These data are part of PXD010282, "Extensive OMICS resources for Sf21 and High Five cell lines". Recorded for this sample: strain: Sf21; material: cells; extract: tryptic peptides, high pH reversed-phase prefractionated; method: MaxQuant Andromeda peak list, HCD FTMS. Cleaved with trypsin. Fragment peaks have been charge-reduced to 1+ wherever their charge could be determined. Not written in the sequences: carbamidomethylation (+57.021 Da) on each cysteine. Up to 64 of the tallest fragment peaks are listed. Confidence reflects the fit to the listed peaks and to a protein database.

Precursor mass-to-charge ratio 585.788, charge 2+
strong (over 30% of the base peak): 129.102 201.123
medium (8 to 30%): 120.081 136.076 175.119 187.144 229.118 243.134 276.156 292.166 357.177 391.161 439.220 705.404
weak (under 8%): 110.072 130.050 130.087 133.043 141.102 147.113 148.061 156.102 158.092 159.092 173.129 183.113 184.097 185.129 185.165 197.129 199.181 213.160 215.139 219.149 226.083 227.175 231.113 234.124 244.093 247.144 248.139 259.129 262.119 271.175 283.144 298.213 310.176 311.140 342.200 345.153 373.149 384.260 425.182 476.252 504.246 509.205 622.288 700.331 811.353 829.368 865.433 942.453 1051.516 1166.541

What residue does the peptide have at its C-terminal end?
It is glutamate (E).

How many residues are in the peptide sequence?
Peptide length = 9 residues.

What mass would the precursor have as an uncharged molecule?
Subtract 1.00728 from the m/z and multiply the result by 2: 1169.561 Da.

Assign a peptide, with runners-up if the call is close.
DIIENFYKE
Estimated confidence: very strong, 99%

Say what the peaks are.
a2 at 201.12 | y2 at 276.16 | b2 at 229.12 | imm F at 120.08 | int YK at 292.17 | imm Y at 136.08 | int IEN at 357.18 | y3 at 439.22 | int ENF at 391.16 | int IE at 243.13 | int IE-CO at 215.14 | int EN at 244.09 | y6 at 829.37 | y7 at 942.45 | y5 at 700.33 | int NFY at 425.18 | int NF at 262.12 | int NF-CO at 234.12 | int ENF-H2O at 373.15 | int IENF at 504.25 | int FY-CO at 283.14 | int II-CO at 199.18 | y1 at 148.06 | y2-NH3 at 259.13 | b3 at 342.20 | int EN-H2O at 226.08 | int II at 227.18 | int FY at 311.14 | y1-H2O at 130.05

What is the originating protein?
long-chain-fatty-acid--CoA ligase (SFRICE_003080, A0A2H1WBR3, Spodoptera frugiperda), residues 717 to 725; the same sequence is also encoded elsewhere (other genes: 1).

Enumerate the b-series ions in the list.
b2 and b3.

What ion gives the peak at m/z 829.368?
The ion y6 gives the peak at m/z 829.368; it corresponds to the last 6 residues (ENFYKE), charge 1+.

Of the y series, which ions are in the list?
y1, y2, y3, y5, y6 and y7.